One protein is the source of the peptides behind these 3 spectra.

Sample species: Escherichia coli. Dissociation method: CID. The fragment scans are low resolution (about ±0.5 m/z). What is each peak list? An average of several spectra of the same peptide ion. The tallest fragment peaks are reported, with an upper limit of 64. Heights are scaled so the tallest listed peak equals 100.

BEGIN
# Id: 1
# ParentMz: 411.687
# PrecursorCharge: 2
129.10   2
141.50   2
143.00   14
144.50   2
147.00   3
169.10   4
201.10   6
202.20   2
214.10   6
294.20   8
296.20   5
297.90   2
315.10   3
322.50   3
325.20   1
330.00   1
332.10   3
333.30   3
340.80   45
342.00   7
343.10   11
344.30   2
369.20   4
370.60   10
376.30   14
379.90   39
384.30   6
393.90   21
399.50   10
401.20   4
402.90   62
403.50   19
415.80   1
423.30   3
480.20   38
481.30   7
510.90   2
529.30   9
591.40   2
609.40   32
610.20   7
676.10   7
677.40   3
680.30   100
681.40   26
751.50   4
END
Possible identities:
- AAAEGEM[Oxidation]K (99%)
Peak labels:
129.10  y1-H2O
143.00  b2
147.00  y1
214.10  b3
294.20  y2
340.80  y6++
343.10  b4
376.30  y7++
402.90  prec-H2O++
403.50  prec-NH3++
423.30  y3
480.20  y4
481.30  y4 M+1
529.30  b6
609.40  y5
676.10  b7
680.30  y6
681.40  y6 M+1
751.50  y7

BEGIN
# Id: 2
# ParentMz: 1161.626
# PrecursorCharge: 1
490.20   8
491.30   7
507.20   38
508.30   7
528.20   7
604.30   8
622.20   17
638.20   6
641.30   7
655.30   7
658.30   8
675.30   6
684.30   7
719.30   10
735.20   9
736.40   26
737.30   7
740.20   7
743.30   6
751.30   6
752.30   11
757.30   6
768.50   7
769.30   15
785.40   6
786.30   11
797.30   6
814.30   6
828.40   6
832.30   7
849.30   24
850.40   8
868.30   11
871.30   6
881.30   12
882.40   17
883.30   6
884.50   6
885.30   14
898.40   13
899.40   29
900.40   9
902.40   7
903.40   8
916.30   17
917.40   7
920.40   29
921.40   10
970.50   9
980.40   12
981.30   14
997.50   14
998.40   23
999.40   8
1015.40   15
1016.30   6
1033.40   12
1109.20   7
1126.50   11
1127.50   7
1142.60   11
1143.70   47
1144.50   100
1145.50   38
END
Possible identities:
- AGIALNDNFVK (99%)
Peak labels:
507.20  y4
508.30  y4 M+1
622.20  y5
751.30  b8-H2O
769.30  b8
849.30  y7
850.40  y7 M+1
898.40  b9-H2O
916.30  b9
917.40  b9 M+1
920.40  y8
921.40  y8 M+1
997.50  b10-H2O
1015.40  b10 or y9-H2O
1033.40  y9
1143.70  prec-H2O
1144.50  prec-NH3

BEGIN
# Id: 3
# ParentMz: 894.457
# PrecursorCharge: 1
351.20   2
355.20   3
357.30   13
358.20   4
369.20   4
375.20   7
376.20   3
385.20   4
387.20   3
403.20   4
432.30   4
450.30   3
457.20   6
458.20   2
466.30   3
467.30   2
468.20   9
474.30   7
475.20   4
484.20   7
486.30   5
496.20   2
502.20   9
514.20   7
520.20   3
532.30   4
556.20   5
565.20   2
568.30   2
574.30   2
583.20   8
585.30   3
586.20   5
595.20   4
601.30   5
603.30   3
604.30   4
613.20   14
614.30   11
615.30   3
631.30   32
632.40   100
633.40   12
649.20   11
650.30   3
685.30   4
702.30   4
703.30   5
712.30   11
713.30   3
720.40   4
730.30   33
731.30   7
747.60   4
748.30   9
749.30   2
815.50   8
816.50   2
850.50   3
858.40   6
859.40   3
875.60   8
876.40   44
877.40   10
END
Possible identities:
- FDGTVEVK (99%)
Peak labels:
502.20  b5-H2O
631.30  b6-H2O
632.40  y6
633.40  y6 M+1
649.20  b6
650.30  b6 M+1
730.30  b7-H2O
731.30  b7-H2O M+1
748.30  b7
749.30  b7 M+1
876.40  prec-H2O

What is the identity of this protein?
Glyceraldehyde-3-phosphate dehydrogenase A (gapA, P0A9B2).

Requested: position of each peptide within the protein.
FDGTVEVK (54-61), AAAEGEMK (262-269), AGIALNDNFVK (297-307).

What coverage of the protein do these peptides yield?
The sequence coverage is 27 of 331 residues, equal to 8%.